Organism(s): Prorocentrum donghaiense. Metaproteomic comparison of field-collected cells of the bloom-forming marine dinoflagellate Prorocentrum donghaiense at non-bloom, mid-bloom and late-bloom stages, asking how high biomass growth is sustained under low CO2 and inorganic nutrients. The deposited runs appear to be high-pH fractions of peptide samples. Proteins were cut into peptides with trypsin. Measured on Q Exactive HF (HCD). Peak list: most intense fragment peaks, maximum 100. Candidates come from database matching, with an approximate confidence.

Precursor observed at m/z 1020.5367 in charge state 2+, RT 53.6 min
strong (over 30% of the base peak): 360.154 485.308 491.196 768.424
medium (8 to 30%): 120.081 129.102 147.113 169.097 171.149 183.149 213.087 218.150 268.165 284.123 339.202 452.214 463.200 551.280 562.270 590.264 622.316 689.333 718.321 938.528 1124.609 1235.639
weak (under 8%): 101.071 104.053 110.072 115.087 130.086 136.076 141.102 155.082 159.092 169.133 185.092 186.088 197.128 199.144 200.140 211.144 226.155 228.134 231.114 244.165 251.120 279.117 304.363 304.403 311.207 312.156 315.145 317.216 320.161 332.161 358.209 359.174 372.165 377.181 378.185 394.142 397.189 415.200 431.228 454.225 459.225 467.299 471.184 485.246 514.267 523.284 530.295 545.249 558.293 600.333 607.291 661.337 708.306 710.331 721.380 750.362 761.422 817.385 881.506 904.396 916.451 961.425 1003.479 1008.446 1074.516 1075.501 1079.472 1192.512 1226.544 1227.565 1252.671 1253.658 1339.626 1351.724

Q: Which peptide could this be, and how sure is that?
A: {"VVPDFMVQWGIPADPAVAK": "99%"}

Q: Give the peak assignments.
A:
101.071,Imm-Q
104.053,Imm-M
120.081,Imm-F
129.102,y1-H2O
130.086,y1-NH3
141.102,internal-PA-CO
147.113,y1
159.092,Imm-W
169.097,internal-PA
169.133,internal-VP-CO
171.149,a2
183.149,internal-IP-CO
185.092,internal-PD-CO
197.128,internal-VP
199.144,b2
200.140,y2-H2O
211.144,internal-IP
213.087,internal-PD
218.150,y2
228.134,internal-VQ
231.114,internal-MV
251.120,internal-FM-CO
268.165,internal-GIP
279.117,internal-FM
284.123,internal-PAD
312.156,internal-VPD
315.145,internal-QW
317.216,y3
339.202,internal-GIPA
359.174,internal-MVQ
360.154,internal-PDF
372.165,internal-QWG
378.185,internal-FMV
394.142,internal-DFM
452.214,internal-PADPA
459.225,internal-VPDF
485.308,y5
491.196,internal-PDFM
530.295,a5
551.280,internal-PADPAV
558.293,b5
590.264,internal-PDFMV
600.333,y6
661.337,a6
689.333,b6
718.321,internal-PDFMVQ
768.424,y8
881.506,y9
916.451,b8
938.528,y10
1124.609,y11
1235.639,y12-NH3
1252.671,y12
1351.724,y13